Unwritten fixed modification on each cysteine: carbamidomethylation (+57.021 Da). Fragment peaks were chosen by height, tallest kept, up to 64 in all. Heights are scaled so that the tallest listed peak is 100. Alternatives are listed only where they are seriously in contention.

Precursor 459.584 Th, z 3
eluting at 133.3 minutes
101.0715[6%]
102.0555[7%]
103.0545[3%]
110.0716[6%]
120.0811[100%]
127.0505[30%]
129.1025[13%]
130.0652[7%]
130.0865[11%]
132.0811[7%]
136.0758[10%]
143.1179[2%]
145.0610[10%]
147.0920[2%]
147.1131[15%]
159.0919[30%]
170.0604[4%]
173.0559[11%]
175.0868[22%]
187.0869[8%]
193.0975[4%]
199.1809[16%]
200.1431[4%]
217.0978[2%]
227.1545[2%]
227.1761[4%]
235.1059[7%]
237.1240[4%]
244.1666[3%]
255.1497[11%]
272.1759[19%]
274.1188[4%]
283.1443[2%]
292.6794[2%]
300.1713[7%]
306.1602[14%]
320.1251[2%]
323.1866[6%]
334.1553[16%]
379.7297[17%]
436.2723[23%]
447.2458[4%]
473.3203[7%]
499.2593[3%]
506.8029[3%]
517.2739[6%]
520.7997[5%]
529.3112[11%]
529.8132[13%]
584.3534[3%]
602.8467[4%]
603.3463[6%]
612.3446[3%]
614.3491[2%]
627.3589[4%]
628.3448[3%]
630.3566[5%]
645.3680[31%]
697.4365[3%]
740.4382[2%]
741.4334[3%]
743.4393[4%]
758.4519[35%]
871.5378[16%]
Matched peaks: {"y1 +K": 147.1131, "y4 +RGI": 473.3203, "y6 +GD": 645.3680, "y6(2+)": 323.1866, "y7 +L": 758.4519, "y7(2+)": 379.7297, "y8 +L": 871.5378, "y8(2+)": 436.2723, "y9(2+) +W": 529.3112, "y10(2+) +F": 602.8467, "b2 +GD": 173.0559, "b3 +F": 320.1251, "y1-18": 129.1025, "y1-17": 130.0865, "y6-18": 627.3589, "y6-17": 628.3448, "y7-18": 740.4382, "y7-17": 741.4334, "y9-17(2+)": 520.7997, "a2": 145.0610, "internal LL-28": 199.1809, "internal LL": 227.1761, "internal WL-28": 272.1759, "internal WL": 300.1713, "internal FW-28": 306.1602, "internal FW": 334.1553, "imm(F)": 120.0811, "imm(W)": 159.0919, "y9(2+) M+1": 529.8132}
Candidates: {"GDFWLLGDRGIK": 0.99}
Modifications: none
Elemental formula: C64H97N17O17
Intensity explained: 69%
Cleavages seen: 7 of 11
Neutral mass: 1375.730 Da

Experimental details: In terms of species, the sample is from Homo sapiens. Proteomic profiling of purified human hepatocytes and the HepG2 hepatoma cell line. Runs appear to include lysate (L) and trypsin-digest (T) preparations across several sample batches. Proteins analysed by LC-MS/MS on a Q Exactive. The proteins underwent trypsin digestion. Acquired with HCD fragmentation.